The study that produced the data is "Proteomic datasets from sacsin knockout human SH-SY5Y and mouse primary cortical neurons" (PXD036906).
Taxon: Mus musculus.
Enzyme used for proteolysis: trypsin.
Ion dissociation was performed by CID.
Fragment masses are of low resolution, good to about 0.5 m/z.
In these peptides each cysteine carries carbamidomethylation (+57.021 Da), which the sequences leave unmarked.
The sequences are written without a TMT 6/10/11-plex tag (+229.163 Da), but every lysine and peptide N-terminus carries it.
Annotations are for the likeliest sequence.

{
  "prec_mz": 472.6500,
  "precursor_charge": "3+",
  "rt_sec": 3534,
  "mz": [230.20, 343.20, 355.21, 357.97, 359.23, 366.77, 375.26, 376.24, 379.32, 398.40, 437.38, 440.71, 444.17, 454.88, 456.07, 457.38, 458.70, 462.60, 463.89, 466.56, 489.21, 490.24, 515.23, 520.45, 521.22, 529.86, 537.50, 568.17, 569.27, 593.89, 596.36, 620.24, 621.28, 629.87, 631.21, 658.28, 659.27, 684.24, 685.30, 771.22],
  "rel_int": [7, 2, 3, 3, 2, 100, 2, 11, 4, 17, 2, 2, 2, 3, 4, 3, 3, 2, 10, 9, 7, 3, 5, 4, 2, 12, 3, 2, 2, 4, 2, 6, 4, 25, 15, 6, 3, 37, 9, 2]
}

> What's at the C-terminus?
Lysine, K.

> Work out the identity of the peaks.
- y_1, 376.24
- y_4++, 366.77
- b_1, 343.20
- b_2, 456.07
- b_3, 569.27
- b_4, 684.24
- y_2-NH3, 515.23
- precursor-H2O+++, 466.56
- b_4 isotope, 685.30

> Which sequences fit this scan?
* LLIDSLRK (probable)

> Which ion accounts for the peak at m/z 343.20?
The peak at m/z 343.20 is b_1: the first residue (L), charge 1+.

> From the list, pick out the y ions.
y1 and y4.

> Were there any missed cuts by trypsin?
1 missed, following R7.